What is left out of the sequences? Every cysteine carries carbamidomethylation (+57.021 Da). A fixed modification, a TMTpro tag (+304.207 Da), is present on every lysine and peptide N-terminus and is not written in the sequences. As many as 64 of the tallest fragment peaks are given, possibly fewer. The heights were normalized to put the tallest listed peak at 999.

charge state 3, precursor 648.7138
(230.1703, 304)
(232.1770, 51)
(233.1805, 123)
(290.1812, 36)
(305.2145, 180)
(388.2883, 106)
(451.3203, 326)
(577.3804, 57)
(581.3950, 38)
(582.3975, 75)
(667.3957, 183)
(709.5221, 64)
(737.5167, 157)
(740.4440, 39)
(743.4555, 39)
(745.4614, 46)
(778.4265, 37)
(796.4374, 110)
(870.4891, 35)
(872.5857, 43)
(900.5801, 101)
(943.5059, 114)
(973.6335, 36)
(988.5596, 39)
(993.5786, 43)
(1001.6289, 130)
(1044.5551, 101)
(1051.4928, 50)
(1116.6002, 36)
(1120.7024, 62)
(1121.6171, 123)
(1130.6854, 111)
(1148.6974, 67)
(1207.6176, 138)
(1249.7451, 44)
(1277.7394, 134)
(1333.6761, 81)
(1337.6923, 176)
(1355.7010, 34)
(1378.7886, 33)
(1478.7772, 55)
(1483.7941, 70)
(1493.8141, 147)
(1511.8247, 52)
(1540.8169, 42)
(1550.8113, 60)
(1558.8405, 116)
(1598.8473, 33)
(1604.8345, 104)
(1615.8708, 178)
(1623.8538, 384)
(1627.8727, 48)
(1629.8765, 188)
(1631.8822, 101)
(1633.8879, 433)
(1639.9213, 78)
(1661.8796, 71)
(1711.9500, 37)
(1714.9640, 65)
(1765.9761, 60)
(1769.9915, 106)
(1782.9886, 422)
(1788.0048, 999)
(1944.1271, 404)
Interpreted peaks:
ion	m/z
intact tag	305.2145
y(1)	451.3203
y(3)	667.3957
a(1)	709.5221
b(1)	737.5167
y(4)-H2O	778.4265
y(4)	796.4374
a(2)	872.5857
b(2)	900.5801
y(5)	943.5059
a(3)	973.6335
b(3)	1001.6289
y(6)	1044.5551
a(4)	1120.7024
b(4)-H2O	1130.6854
b(4)	1148.6974
y(7)	1207.6176
a(5)	1249.7451
b(5)	1277.7394
b(6)	1378.7886
b(7)	1493.8141
parent	1944.1271
Proposed sequence: KYTFETDK - high
Mods: only the fixed ones
Error: +0.5 ppm
Backbone bonds with an ion: 7 of 7
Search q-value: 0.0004
Precursor neutral mass: 1943.120 Da
Residues the ladder does not order: none

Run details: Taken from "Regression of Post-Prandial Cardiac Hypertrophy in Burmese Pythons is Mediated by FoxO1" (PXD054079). Sample species: Python bivittatus. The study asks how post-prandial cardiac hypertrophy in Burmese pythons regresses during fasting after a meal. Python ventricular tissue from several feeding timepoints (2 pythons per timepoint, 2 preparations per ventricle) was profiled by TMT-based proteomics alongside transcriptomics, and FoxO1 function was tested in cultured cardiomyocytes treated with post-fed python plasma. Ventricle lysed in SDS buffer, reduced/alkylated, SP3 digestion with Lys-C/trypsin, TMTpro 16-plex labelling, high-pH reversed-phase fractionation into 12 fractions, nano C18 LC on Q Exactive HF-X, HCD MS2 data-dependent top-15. Conditions of this sample: material: heart ventricle tissue; mixed: pooled feeding timepoints (TMT multiplex). Protease: trypsin. These spectra were measured on Q Exactive HF-X. Charge deconvolution was applied to those fragments whose charge was readable.